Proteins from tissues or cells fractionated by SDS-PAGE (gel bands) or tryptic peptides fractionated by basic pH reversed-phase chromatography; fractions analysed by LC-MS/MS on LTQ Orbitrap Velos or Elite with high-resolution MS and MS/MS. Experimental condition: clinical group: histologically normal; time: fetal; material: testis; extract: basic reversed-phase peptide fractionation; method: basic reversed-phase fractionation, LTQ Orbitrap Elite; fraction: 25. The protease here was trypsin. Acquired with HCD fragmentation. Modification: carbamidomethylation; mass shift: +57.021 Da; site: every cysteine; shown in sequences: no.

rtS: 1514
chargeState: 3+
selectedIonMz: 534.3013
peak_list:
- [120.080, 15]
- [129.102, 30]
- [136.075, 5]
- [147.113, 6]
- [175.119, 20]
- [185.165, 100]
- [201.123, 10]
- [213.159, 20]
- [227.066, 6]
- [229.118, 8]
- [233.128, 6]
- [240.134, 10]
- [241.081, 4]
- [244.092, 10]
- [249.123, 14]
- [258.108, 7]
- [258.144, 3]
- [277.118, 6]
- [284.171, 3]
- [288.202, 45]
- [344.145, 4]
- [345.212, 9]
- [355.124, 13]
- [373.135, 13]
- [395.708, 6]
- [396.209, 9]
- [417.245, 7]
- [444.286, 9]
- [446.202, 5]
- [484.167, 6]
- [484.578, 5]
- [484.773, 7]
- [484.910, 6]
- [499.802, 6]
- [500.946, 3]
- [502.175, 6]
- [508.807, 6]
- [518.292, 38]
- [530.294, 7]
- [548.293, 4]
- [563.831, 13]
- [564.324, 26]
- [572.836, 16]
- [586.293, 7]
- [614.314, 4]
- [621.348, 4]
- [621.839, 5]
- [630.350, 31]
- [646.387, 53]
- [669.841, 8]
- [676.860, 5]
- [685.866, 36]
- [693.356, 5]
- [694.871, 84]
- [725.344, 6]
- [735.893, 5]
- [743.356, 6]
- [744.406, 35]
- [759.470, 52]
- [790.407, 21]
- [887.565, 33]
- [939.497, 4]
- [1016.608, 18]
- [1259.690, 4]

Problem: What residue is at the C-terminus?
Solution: R, that is, arginine.

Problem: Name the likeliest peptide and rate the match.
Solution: LVEDQEKLKTELR (prob. 99%)

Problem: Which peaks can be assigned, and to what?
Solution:
185.165 → a2
694.871 → y11(2+)
646.387 → y5
759.470 → y6
288.202 → y2
518.292 → y4
685.866 → y11-18(2+)
744.406 → y12(2+)
887.565 → y7
630.350 → y10(2+)
564.324 → y9-17(2+)
213.159 → b2
175.119 → y1
1016.608 → y8
572.836 → y9(2+)
373.135 → int. EDQ
563.831 → y9-18(2+)
355.124 → int. EDQ-18
240.134 → int. EK-18
201.123 → int. VE-28
244.092 → int. DQ
444.286 → y7(2+)
229.118 → int. VE
258.108 → int. QE
417.245 → y3
508.807 → y8(2+)
502.175 → int. EDQE
499.802 → y8-18(2+)
621.839 → y10-17(2+)
735.893 → y12-17(2+)
1259.690 → y10
621.348 → y10-18(2+)
344.145 → int. VED
258.144 → int. EK